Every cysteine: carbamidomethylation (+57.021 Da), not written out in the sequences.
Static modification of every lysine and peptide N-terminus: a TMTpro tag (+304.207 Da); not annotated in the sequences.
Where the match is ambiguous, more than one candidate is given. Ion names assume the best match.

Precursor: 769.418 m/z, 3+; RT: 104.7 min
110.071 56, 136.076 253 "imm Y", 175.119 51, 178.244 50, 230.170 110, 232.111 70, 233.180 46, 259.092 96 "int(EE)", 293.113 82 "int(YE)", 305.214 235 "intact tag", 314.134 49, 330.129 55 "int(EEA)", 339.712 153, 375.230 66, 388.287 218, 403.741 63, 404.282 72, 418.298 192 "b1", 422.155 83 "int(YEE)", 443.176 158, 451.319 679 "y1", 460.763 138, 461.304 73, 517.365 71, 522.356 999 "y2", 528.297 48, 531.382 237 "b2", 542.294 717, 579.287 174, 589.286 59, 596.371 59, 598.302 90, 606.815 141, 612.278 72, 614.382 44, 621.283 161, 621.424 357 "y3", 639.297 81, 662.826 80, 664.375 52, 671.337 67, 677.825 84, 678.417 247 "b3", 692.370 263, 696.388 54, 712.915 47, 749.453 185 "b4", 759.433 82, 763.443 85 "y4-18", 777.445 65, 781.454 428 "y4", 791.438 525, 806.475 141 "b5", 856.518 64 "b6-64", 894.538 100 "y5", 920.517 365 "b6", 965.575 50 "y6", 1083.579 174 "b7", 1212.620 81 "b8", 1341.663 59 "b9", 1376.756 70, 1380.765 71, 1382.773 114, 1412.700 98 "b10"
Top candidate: LIM[Oxidation]AGNYEEALCVAK
Reliability: 99%
Chemical formula: C89[13C]14H170N20[15N]4O30S2
Calculated monoisotopic mass: 2305.2307 Da
Explained intensity: 53%
Bond coverage: 14 of 14
Measured neutral mass: 2305.232 Da
Residues whose order the peaks leave open: none

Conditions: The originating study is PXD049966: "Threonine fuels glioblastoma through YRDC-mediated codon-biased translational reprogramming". The sample analysed here came from Homo sapiens. The sample: strain: GSC456; material: glioblastoma stem cells; health: glioblastoma; fraction: 04. Digestion was done with trypsin. MS/MS on Orbitrap Fusion Lumos, fragmentation by HCD.